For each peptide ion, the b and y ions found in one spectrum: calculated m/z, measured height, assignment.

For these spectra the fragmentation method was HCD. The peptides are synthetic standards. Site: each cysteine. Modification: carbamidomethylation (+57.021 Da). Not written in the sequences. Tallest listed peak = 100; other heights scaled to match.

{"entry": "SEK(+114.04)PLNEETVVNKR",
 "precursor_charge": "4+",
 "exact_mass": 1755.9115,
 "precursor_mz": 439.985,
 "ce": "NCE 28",
 "masses": [175.119, 217.082, 230.114, 258.666, 278.640, 303.214, 308.200, 335.182, 358.724, 363.528, 392.203, 417.257, 423.246, 433.574, 459.220, 487.767, 514.286, 516.325, 528.274, 544.788, 556.273, 601.330, 615.394, 649.857, 669.357, 716.441, 783.400, 845.484, 912.442, 974.527, 1088.569],
 "heights": [12, 45, 16, 10, 4, 8, 12, 5, 34, 2, 2, 44, 29, 36, 50, 57, 28, 81, 12, 100, 8, 21, 36, 47, 17, 48, 4, 21, 1, 4, 4],
 "label": ["y1", "b2", "b3++", "y4++", "b4++", "y2", "y5++", "b5++", "y6++", "y9+++", "b6++", "y3", "y7++", "y11+++", "b3", "y8++", "y12+++", "y4", "b13+++", "y9++", "b4", "y10++", "y5", "y11++", "b5", "y6", "b6", "y7", "b7", "y8", "y9"]}

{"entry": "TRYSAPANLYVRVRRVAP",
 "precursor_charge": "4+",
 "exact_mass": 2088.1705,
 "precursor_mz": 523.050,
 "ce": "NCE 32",
 "masses": [116.071, 338.674, 504.304, 508.251, 558.343, 579.289, 611.348, 614.885, 663.382, 671.907, 707.425, 755.952, 861.421],
 "heights": [11, 22, 67, 22, 33, 100, 22, 33, 33, 44, 33, 22, 11],
 "label": ["y1", "b6++", "y13+++", "b4", "y9++", "b5", "y16+++", "y10++", "y17+++", "y11++", "y12++", "y13++", "b8"]}

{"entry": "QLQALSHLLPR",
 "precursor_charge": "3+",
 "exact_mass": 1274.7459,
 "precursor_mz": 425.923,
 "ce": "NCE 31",
 "masses": [175.119, 242.150, 272.172, 318.203, 361.719, 385.256, 418.261, 453.780, 498.340, 517.809, 574.351, 635.399, 722.431, 835.515, 906.552],
 "heights": [12, 12, 42, 54, 58, 65, 26, 51, 100, 11, 4, 29, 41, 15, 8],
 "label": ["y1", "b2", "y2", "y5++", "y6++", "y3", "y7++", "y8++", "y4", "y9++", "y10++", "y5", "y6", "y7", "y8"]}

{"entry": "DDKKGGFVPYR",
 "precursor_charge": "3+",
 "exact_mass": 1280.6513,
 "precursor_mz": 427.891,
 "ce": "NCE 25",
 "masses": [175.119, 218.121, 231.061, 267.655, 338.182, 374.685, 424.219, 435.235, 462.259, 526.306, 534.303, 601.294, 748.362, 795.415, 847.431],
 "heights": [4, 25, 5, 2, 5, 2, 10, 100, 2, 8, 6, 1, 7, 1, 4],
 "label": ["y1", "y3++", "b2", "y4++", "y2", "b7++", "b8++", "y3", "y8++", "y9++", "y4", "b6", "b7", "y7", "b8"]}

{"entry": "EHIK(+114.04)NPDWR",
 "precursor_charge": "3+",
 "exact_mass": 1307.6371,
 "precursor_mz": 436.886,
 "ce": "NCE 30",
 "masses": [175.119, 267.109, 287.143, 311.669, 344.164, 361.198, 380.193, 465.233, 476.225, 573.278, 590.305, 622.331, 687.321, 736.374],
 "heights": [11, 24, 60, 2, 4, 100, 16, 1, 27, 56, 2, 9, 9, 4],
 "label": ["y1", "b2", "y4++", "b4++", "y5++", "y2", "b3", "y6++", "y3", "y4", "y8++", "b4", "y5", "b5"]}

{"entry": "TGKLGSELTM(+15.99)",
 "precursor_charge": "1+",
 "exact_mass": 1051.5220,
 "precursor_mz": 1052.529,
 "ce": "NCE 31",
 "masses": [166.053, 267.101, 287.171, 380.185, 400.255, 457.277, 544.309, 653.281, 673.352, 766.365, 786.436, 887.483, 894.460],
 "heights": [22, 49, 32, 17, 64, 42, 36, 19, 95, 23, 100, 72, 16],
 "label": ["y1", "y2", "b3", "y3", "b4", "b5", "b6", "y6", "b7", "y7", "b8", "b9", "y8"]}

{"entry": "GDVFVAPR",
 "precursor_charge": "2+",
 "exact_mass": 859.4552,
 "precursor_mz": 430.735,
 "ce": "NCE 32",
 "masses": [173.056, 175.119, 272.124, 272.172, 295.176, 343.209, 419.193, 442.277, 589.346, 688.414],
 "heights": [8, 15, 22, 13, 2, 51, 3, 88, 100, 9],
 "label": ["b2", "y1", "b3", "y2", "y5++", "y3", "b4", "y4", "y5", "y6"]}

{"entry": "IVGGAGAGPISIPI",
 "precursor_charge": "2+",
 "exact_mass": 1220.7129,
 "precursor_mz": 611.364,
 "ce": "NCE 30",
 "masses": [132.102, 213.160, 229.155, 270.181, 342.239, 526.298, 583.320, 680.373, 793.457, 880.489, 993.573],
 "heights": [2, 3, 100, 1, 2, 4, 4, 1, 4, 3, 3],
 "label": ["y1", "b2", "y2", "b3", "y3", "b7", "b8", "b9", "b10", "b11", "b12"]}

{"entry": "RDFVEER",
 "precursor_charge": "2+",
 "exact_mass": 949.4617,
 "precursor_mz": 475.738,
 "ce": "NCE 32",
 "masses": [175.119, 272.135, 304.162, 419.204, 433.204, 518.272, 532.273, 647.315, 679.341, 776.357, 794.368],
 "heights": [70, 18, 100, 10, 5, 28, 7, 88, 34, 34, 36],
 "label": ["y1", "b2", "y2", "b3", "y3", "b4", "y4", "b5", "y5", "b6", "y6"]}

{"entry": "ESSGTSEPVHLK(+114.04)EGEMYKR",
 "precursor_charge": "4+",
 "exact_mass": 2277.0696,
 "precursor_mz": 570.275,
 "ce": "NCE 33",
 "masses": [175.119, 217.082, 299.163, 303.214, 466.277, 468.907, 534.280, 561.260, 577.785, 597.318, 606.305, 634.327, 639.988, 658.995, 702.856, 726.360, 752.390, 783.382, 800.917, 865.438, 908.954, 912.424, 959.478, 987.989, 1154.562, 1267.646],
 "heights": [12, 20, 5, 6, 13, 11, 47, 14, 9, 11, 15, 18, 7, 5, 36, 6, 9, 15, 100, 16, 28, 14, 5, 5, 8, 9],
 "label": ["y1", "b2", "y4++", "y2", "y3", "y10+++", "y12+++", "b15+++", "y8++", "y4", "y14+++", "y9++", "y15+++", "y16+++", "y10++", "y5", "y11++", "y6", "y12++", "y13++", "y14++", "y7", "y15++", "y16++", "y8", "y9"]}